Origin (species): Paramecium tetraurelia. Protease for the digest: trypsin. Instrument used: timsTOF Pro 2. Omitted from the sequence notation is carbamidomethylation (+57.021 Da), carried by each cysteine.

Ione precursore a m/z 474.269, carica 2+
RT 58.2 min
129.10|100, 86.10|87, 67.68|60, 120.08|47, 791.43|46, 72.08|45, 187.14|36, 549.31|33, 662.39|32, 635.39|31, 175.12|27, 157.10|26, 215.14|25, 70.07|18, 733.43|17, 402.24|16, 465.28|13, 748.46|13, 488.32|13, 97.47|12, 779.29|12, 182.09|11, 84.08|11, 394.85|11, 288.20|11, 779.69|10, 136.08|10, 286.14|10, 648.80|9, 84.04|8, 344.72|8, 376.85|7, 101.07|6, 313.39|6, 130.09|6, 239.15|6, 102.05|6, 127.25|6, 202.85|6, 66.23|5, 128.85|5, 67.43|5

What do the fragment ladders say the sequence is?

A neutral mass of 946.523 Da follows from the precursor at m/z 474.269 with charge 2+.

y series read C-terminus first; origin at water plus a proton (19.018):
y1 175.12: +156.10 = R
y2 288.20: +113.08 = L/I
y3 402.24: +114.04 = N
y4 549.31: +147.07 = F
y5 662.39: +113.08 = L/I
y6 791.43: +129.04 = E
From: last y ion; to: whole peptide (MH+); difference: 156.10 = tentatively R, or G + V, order unknown

Reading from the N-terminal end, the b series starts at a proton (1.007):
b 157.10: +156.09 = tentatively R, or G + V, order unknown
b 286.14: +129.04 = E

These singly charged ions give only part of the sequence: <gap 156.09>ELFNLR. L is written for L/I.

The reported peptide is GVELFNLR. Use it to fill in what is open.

156.09 Da is GV, whose residues add up to 156.090.
Whole peptide: calculated 946.524 Da, measured 946.523.

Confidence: 99%
Fragment assignments: 72.08: Imm-V, 84.04: Imm-E-H2O, 86.10: Imm-L/I, 102.05: Imm-E, 120.08: Imm-F, 129.10: a2, 157.10: b2, 175.12: y1, 286.14: b3, 288.20: y2, 402.24: y3, 549.31: y4, 662.39: y5, 791.43: y6